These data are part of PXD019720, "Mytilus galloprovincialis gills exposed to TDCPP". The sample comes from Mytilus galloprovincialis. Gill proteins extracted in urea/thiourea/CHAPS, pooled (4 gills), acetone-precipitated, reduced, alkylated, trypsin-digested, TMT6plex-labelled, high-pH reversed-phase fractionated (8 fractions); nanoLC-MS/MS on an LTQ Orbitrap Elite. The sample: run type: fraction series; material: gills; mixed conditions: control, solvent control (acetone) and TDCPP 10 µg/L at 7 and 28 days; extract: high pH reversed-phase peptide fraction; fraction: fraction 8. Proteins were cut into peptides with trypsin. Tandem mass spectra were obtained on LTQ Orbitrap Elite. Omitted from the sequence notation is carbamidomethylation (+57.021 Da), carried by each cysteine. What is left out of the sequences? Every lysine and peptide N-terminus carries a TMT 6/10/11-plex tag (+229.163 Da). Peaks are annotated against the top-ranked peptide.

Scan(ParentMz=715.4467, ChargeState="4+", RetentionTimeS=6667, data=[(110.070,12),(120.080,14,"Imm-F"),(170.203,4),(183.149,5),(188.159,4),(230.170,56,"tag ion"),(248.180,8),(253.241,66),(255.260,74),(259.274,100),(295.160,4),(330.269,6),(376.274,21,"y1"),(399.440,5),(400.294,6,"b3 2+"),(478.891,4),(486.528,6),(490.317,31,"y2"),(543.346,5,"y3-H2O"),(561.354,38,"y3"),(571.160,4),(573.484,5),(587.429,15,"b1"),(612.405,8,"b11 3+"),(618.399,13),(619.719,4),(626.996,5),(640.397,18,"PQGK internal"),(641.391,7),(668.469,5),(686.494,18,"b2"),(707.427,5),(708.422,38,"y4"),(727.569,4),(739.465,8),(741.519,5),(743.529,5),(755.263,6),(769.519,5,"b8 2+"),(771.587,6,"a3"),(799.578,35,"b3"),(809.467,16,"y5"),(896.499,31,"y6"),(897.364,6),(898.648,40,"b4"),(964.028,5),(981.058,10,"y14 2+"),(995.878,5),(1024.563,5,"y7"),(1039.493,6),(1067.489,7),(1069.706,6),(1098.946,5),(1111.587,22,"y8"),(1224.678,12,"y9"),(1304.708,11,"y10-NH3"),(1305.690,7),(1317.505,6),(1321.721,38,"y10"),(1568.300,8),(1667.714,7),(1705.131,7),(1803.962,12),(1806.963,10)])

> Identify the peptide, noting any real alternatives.
KVIVPQGKPISQSTFANK, firm, 99%

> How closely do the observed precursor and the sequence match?
Calculated m/z 715.4464 implies an error of +0.4 ppm.